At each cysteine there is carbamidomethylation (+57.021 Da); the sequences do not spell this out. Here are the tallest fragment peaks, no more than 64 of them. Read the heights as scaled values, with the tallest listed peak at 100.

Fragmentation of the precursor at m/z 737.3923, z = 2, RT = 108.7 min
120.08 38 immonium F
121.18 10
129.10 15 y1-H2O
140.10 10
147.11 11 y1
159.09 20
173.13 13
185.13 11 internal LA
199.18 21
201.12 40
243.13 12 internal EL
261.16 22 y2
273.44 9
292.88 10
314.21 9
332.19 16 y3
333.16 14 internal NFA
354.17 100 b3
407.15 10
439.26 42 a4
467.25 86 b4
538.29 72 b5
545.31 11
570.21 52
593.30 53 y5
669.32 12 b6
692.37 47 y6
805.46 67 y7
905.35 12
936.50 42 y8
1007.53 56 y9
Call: [Gln->pyro-Glu]-QELLAMLVNFANK - 0.99
Modifications: cyclisation to pyroglutamate on the N-terminus | Monoisotopic mass: 1472.7697 Da | Precursor error: +0.2 ppm | Share of listed intensity explained: 76% | Observed mass: 1472.770 Da | Residues the ladder does not order: Q1-L3, N9-F10

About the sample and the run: The specimen is from Homo sapiens. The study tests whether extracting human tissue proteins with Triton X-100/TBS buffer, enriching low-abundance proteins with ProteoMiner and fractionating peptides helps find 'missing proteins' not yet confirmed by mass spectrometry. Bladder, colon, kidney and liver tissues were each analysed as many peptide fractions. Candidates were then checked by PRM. Sample details: material: kidney tissue; method: LC-MS/MS, Q Exactive HF. For digestion, trypsin was used. Fragmentation type: HCD.